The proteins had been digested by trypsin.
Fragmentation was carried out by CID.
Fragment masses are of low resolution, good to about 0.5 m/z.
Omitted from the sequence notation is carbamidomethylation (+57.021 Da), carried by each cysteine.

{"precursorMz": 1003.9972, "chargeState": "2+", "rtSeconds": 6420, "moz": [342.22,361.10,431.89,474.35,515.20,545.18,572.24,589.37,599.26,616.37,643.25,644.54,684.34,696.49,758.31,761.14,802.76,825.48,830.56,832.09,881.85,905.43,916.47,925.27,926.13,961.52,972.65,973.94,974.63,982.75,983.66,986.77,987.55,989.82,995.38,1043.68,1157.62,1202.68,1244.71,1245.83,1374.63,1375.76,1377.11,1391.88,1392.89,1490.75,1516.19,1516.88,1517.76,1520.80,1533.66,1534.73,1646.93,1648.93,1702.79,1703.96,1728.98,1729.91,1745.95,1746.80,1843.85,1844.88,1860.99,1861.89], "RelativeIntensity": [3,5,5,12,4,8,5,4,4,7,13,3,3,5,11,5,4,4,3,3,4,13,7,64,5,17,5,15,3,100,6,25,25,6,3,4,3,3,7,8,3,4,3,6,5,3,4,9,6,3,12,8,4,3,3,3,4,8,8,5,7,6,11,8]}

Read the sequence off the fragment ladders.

The precursor has m/z 1003.9972 and charge 2+, which gives a neutral mass of 2005.980 Da.

y-ion series, C-terminus onward, starting at 19.018 (water plus a proton):
y 474.35: +455.33 = a gap that this step does not resolve
y 589.37: +115.02 = D
y 972.65: +383.28 = a gap that this step does not resolve
y 1043.68: +71.03 = A
y 1157.62: +113.94 = N
y 1244.71: +87.09 = S
y 1391.88: +147.17 = F
y 1520.80: +128.92 = E
y 1648.93: +128.13 = K/Q
Intact peptide (MH+) less the final y ion: 358.06 = a gap that this step does not resolve

b ions: N-terminus first, starting mass one proton (1.007):
b 616.37: +615.36 = a gap that this step does not resolve
b 1533.66: +917.29 = a gap that this step does not resolve
b 1646.93: +113.27 = L/I
b 1745.95: +99.02 = V
b 1860.99: +115.04 = D
Whole peptide (MH+, less water) minus the last b ion: 127.99 = K/Q

That gives (358.06 Da)(K/Q)EFSNA(383.28 Da)DLVD(K/Q); these steps do not settle the rest. I and L are not distinguished.

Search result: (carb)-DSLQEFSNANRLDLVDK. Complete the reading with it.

358.06 = (carb)-DSL (calculated 358.149)
383.28 = NRL (calculated 383.228)
The whole peptide comes to 2005.970 Da, against 2005.980 measured.

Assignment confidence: very likely, 85%
Peak labels: {"b(3)-NH3": 342.22, "y(4)": 474.35, "y(5)": 589.37, "b(5)-NH3": 599.26, "b(5)": 616.37, "y(12)^2+": 696.49, "y(13)^2+": 761.14, "y(16)^2+": 925.27, "y(8)": 972.65, "y(9)": 1043.68, "y(10)": 1157.62, "y(11)": 1244.71, "y(12)": 1391.88, "y(12) isotope": 1392.89, "b(13)-NH3": 1516.88, "b(13)-NH3 isotope": 1517.76, "y(13)": 1520.80, "b(13)": 1533.66, "b(13) isotope": 1534.73, "b(14)": 1646.93, "y(14)": 1648.93, "b(15)-NH3": 1728.98, "b(15)": 1745.95, "b(15) isotope": 1746.80, "b(16)-NH3": 1843.85, "b(16)-NH3 isotope": 1844.88, "b(16)": 1860.99, "b(16) isotope": 1861.89}